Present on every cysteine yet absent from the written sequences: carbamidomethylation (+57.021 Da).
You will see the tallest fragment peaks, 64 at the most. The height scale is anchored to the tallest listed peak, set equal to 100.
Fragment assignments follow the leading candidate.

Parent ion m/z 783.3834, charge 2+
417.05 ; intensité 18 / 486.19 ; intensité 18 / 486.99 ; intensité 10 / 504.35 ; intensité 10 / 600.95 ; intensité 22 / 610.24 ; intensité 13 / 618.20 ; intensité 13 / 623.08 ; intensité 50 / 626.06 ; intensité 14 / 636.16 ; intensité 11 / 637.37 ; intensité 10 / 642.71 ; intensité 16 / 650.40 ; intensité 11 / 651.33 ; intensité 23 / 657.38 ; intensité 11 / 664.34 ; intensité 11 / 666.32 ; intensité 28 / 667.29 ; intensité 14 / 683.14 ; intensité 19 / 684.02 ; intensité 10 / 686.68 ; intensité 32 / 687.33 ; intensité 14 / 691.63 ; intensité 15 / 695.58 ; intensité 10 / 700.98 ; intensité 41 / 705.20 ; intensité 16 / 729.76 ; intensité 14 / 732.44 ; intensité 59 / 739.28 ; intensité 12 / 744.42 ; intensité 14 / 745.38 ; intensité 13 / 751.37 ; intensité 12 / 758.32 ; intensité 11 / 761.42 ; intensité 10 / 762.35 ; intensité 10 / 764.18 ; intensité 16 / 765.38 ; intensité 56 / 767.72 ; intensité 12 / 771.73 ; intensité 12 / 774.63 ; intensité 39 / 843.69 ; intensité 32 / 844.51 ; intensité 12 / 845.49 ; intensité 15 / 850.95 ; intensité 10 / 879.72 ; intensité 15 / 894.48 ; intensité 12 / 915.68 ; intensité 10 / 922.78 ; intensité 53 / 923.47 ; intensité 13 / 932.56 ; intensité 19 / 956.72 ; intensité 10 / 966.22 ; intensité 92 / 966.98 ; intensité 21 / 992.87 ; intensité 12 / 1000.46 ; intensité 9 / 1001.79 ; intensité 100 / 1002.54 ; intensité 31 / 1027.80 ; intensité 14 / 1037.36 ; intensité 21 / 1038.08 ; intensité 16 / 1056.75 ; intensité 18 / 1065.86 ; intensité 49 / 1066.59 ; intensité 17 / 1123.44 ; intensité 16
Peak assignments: y7 at 732.44; y8 +L at 845.49; y9 +S at 932.56; y12^2+ +PSQ at 623.08; b10 at 1002.54; precursor-18^2+ at 774.63
Hits:
#1 SFSPSQSLPASHAHL, probability 85%
Modified residues: none
Calculated monoisotopic mass: 1564.7634 Da
Precursor error: -7.1 ppm
Bonds covered: 5 of 14
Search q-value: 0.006
Observed mass: 1564.752 Da
Order not fixed by the main ion series: S1-S3, P4-Q6, P9-A10, S11-L15

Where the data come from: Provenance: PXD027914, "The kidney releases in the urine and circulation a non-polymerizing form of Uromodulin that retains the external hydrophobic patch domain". Source species: Homo sapiens. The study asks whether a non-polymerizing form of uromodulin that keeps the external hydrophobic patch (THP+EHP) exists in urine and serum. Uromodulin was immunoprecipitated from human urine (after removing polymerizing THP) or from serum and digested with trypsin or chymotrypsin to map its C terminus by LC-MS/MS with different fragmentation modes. Conditions of this sample: method: Orbitrap Fusion Lumos, chymotrypsin digest, CID. Digest: chymotrypsin. Fragmentation by CID. Fragment m/z values are accurate only to about 0.5.